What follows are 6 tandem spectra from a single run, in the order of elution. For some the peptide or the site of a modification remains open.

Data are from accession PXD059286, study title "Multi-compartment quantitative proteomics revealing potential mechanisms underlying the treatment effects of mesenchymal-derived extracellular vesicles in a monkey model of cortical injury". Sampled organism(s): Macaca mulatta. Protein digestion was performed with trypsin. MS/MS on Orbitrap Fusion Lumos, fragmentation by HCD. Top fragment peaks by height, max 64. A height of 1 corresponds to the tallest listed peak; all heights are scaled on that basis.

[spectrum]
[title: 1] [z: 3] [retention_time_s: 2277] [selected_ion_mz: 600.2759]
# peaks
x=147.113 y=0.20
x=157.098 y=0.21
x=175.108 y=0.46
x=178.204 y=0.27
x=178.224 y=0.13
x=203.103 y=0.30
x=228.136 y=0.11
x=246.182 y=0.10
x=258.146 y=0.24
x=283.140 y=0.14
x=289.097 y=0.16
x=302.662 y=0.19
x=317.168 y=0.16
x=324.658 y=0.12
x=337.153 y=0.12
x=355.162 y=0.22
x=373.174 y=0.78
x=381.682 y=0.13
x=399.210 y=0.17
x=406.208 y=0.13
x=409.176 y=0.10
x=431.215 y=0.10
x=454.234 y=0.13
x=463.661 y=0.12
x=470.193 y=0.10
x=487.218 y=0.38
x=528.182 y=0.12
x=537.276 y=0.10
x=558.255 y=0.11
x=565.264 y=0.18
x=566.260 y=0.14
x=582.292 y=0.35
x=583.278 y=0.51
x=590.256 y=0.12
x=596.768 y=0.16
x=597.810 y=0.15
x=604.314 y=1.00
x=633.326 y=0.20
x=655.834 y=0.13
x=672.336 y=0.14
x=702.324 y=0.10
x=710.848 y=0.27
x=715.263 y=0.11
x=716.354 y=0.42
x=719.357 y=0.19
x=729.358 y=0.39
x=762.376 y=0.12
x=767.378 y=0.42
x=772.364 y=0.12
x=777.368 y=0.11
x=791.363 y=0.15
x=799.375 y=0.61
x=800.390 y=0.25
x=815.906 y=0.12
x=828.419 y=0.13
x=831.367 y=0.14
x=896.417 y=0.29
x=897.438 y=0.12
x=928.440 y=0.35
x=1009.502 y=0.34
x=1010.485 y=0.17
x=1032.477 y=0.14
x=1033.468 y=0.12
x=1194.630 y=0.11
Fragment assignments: none made
Interpretation: not identified
Some peaks fit a peptide that may have been co-isolated: TTC(+57.02)QDGKLEYPTC(+57.02)VK/3 at m/z 600.62, with y1 147.113, b2 203.103, y2 246.182, y5 604.314, y6 767.378, y7 896.417, y8 1009.502, b9 1033.468

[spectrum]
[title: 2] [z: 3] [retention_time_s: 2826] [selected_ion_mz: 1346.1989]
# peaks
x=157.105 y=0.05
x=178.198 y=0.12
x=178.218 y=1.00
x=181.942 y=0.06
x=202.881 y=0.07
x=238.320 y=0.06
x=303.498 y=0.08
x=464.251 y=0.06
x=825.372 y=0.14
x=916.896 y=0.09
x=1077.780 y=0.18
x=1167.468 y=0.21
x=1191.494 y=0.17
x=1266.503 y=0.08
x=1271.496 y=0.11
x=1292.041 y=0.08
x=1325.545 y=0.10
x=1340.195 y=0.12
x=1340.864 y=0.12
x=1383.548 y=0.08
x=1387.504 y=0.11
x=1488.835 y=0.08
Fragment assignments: none made
Interpretation: unassigned

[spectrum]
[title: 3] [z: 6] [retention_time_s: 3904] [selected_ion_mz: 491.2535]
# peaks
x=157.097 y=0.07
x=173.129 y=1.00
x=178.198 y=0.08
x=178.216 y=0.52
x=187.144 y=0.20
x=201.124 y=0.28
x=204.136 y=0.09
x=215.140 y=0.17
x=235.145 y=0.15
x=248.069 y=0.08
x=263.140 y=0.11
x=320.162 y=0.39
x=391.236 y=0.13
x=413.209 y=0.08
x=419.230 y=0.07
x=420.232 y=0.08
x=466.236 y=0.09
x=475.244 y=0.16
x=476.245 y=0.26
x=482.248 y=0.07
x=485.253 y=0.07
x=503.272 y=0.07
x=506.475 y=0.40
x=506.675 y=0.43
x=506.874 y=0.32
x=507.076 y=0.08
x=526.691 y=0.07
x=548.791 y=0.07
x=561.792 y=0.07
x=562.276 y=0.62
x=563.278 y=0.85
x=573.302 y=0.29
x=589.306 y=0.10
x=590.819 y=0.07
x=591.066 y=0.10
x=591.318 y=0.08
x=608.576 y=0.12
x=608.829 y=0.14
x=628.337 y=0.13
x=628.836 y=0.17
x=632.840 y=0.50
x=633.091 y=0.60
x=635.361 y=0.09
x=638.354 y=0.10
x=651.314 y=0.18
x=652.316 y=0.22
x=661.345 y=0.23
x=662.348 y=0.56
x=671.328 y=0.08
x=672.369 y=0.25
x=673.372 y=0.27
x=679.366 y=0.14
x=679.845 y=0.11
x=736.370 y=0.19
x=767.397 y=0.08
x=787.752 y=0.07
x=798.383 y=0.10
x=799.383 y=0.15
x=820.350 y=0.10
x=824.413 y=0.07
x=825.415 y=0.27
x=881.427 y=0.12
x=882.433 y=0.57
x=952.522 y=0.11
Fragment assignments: none made
Interpretation: unassigned
Some peaks fit a peptide that may have been co-isolated: VGYVSGWGR/2 at m/z 490.75, with b2 157.097, b3 320.162, b4 419.230, y4 475.244, y5 562.276, b6 563.278, y6 661.345, y8 881.427

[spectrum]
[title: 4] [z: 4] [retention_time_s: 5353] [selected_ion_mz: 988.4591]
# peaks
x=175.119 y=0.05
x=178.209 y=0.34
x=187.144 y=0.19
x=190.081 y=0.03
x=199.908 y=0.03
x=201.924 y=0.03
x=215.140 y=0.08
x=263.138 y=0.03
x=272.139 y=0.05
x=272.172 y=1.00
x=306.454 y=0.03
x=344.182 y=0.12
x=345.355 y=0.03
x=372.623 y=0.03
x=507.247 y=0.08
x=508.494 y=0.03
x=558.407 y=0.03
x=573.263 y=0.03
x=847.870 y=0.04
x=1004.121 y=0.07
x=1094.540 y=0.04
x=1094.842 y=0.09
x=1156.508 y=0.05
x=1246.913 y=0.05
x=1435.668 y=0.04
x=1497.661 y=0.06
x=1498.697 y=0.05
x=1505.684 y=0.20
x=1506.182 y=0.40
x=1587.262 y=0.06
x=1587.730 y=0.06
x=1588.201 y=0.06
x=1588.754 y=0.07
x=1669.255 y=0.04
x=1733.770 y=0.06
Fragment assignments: {"175.119": "y1", "272.172": "y2", "215.140": "b2", "344.182": "b3", "507.247": "b4", "1498.697": "y24-NH3(2+)", "187.144": "a2"}
Interpretation: TIEYYPNGGLTKNYC(+57.02)RNPDAEIRPWC(+57.02)YTMDPR - about even, 60%

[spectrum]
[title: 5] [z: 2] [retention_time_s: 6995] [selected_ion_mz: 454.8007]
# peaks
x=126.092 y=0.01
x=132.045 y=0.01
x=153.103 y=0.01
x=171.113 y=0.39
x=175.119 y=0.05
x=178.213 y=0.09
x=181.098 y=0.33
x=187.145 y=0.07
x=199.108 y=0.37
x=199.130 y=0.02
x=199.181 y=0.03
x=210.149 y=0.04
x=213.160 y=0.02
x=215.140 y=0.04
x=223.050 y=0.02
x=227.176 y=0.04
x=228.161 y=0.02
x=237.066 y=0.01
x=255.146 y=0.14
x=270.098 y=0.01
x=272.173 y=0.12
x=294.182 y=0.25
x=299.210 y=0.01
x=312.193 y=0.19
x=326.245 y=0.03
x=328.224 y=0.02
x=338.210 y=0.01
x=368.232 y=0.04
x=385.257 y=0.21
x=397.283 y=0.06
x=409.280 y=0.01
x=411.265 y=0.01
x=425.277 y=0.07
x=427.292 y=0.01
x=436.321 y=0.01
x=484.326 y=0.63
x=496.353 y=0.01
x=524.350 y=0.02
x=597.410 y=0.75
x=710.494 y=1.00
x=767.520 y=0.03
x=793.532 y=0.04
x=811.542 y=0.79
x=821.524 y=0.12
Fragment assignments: {"175.119": "y1", "385.257": "y3", "484.326": "y4", "227.176": "b2", "425.277": "b4", "524.350": "b5", "368.232": "y3-NH3", "199.181": "a2", "397.283": "a4", "496.353": "a5"}
Interpretation: LIPTVPLR - less likely, 35%

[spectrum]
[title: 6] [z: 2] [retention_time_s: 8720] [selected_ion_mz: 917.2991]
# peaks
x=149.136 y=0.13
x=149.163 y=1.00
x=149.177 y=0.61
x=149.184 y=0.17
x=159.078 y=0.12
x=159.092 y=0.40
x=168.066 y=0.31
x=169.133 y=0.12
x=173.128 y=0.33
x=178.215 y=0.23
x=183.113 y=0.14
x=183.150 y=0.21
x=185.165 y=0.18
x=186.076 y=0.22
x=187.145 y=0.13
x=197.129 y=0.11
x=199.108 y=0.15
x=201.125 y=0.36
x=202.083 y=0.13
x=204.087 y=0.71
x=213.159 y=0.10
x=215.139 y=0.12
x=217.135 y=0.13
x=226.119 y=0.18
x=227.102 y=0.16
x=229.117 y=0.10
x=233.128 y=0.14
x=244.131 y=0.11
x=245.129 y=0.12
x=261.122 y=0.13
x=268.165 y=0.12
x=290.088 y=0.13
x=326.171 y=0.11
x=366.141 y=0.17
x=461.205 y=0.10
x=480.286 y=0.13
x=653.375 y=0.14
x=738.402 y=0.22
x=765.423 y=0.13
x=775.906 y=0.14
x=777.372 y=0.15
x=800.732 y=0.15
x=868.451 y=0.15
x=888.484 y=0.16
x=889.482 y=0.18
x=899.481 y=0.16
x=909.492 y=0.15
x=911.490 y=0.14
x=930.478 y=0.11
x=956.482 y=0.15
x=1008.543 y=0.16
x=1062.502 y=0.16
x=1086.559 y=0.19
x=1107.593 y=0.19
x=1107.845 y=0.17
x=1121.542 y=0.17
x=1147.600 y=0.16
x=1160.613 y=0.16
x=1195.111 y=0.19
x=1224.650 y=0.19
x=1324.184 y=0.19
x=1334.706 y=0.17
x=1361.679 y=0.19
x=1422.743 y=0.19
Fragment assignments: none made
Interpretation: not identified